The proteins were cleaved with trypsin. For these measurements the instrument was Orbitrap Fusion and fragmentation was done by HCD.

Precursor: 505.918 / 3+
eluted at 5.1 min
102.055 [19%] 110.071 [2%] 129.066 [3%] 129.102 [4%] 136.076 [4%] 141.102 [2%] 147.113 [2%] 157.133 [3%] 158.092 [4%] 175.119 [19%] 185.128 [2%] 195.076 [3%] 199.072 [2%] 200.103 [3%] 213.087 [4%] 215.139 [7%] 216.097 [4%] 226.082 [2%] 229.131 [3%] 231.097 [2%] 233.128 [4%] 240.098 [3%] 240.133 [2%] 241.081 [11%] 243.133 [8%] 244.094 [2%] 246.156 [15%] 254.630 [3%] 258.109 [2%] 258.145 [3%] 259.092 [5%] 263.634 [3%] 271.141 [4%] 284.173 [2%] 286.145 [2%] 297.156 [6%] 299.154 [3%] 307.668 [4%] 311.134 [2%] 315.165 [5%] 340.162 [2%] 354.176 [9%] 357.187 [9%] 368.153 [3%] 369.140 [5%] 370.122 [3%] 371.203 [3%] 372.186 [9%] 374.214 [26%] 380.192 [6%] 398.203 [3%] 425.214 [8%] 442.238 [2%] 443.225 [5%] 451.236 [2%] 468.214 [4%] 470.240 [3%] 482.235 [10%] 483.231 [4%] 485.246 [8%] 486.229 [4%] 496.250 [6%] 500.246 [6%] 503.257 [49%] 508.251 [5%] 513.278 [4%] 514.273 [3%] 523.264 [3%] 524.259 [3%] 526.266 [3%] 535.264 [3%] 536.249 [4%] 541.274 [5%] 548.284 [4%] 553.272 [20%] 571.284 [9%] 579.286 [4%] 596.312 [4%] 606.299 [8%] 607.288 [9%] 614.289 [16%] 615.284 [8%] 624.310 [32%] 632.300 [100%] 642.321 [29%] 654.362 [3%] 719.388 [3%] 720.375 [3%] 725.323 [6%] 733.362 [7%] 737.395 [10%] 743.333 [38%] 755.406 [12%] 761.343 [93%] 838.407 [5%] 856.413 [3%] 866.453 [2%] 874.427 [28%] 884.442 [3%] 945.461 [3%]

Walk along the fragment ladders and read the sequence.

The precursor at m/z 505.918 with charge 3+ has a neutral mass of 1514.732 Da.

The y series is read from the C-terminus and starts from water plus a proton (19.018):
y1 175.119: +156.101 = R
y2 246.156: +71.037 = A
y3 374.214: +128.058 = Q
y4 503.257: +129.043 = E
y5 632.300: +129.043 = E
y6 761.343: +129.043 = E
y7 874.427: +113.084 = L/I
y8 945.461: +71.034 = A
How far from the last y ion to MH+? 570.28 = an unresolved gap

Here is the b series, read from the N-terminus and starting from a proton (1.007):
b? 372.186: +371.179 = an unresolved gap
b? 500.246: +128.060 = Q
b? 571.284: +71.038 = A
b? 642.321: +71.037 = A
b? 755.406: +113.085 = L/I
b? 884.442: +129.036 = E

Combined: [gap 371.179]QAALEEEQAR. These steps give only the mass of each gap. Leu and Ile weigh the same, so both are written L.

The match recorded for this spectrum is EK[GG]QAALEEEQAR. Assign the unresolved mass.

EK[GG] accounts for the 371.179 gap (calc. 371.180).
The peptide's calculated mass is 1514.732 Da.

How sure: 99%
Matched peaks: 632.300 is y(5), 761.343 is y(6), 503.257 is y(4), 743.333 is y(6)-H2O, 624.310 is b(5)-H2O, 642.321 is b(5), 874.427 is y(7), 374.214 is y(3), 553.272 is b(4)-H2O, 175.119 is y(1), 102.055 is a(1), 614.289 is y(5)-H2O, 246.156 is y(2), 755.406 is b(6), 241.081 is internal EE-H2O, 737.395 is b(6)-H2O, 482.235 is b(3)-H2O, 372.186 is b(2), 571.284 is b(4), 354.176 is b(2)-H2O, 357.187 is y(3)-NH3, 243.133 is internal LE, 485.246 is y(4)-H2O, 215.139 is internal LE-CO, 500.246 is b(3), 259.092 is internal EE, 271.141 is internal QAA, 513.278 is internal K[GG]QAA, 486.229 is y(4)-NH3, 158.092 is y(1)-NH3, 229.131 is y(2)-NH3, 884.442 is b(7), 240.098 is internal EQ-H2O, 157.133 is internal AL-CO, 371.203 is internal K[GG]Q, 945.461 is y(8), 200.103 is internal QA, 856.413 is y(7)-H2O, 442.238 is internal K[GG]QA, 258.109 is internal EQ, 286.145 is b(4)++, 231.097 is internal EE-CO, 185.128 is internal AL